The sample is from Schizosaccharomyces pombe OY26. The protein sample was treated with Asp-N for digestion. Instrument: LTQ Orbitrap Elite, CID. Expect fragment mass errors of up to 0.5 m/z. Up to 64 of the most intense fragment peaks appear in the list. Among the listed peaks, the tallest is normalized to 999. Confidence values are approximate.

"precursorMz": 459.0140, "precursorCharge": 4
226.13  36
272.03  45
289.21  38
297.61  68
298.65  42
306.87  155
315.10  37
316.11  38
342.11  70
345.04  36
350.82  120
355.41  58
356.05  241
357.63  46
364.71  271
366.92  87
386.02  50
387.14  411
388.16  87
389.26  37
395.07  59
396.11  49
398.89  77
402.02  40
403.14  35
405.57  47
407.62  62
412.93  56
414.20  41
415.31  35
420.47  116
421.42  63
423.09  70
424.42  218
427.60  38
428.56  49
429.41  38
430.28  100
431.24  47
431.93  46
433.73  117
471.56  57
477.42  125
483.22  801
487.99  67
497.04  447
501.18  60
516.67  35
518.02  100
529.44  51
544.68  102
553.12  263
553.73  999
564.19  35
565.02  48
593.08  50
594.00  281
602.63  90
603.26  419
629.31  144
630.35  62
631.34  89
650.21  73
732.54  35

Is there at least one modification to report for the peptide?
None to report.

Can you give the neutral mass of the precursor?
1832.027 Da, i.e. (m/z − 1.00728) × 4.

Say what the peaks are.
* 631.34 = y6
* 732.54 = y7 +T
* 366.92 = y7^2
* 497.04 = y9^2 +IF
* 553.73 = y10^2 +L
* 603.26 = y11^2 +V
* 272.03 = b2 +DR
* 387.14 = b3 +D
* 501.18 = b4 +N
* 629.31 = b5 +K
* 364.71 = b6^2 +V
* 483.22 = y13^3 or b4-H2O
* 388.16 = b3+i

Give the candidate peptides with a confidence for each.
DRDNKVLIFTGTKRVA - 0.99

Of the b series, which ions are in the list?
b2, b3, b4, b5 and b6.

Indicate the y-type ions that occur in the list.
y6, y7, y9, y10 and y11.

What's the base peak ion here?
The peak at m/z 553.73 comes from y10^2, that is, the last 10 residues (LIFTGTKRVA), charge 2+.